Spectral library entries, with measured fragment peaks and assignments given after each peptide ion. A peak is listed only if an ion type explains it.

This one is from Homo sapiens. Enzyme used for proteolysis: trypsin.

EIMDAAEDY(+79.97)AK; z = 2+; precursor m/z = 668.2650
[215.1348,206] <a2>
[360.1564,160] <int(IMD)>
[461.1840,100] <y3>
[471.1916,410] <b4-H2O>
[472.6704,195] <y8-H2O++>
[542.2382,183] <b5-H2O>
[560.2376,170] <b5>
[576.2045,283] <y4>
[687.2374,163] <y5-H2O>
[705.2487,527] <y5>
[758.2725,154] <y6-H2O>
[776.2880,801] <y6>
[847.3173,322] <y7>
[962.3506,999] <y8>
[1076.3817,221] <y9-NH3>
[1093.3859,782] <y9>
Match confidence: 99%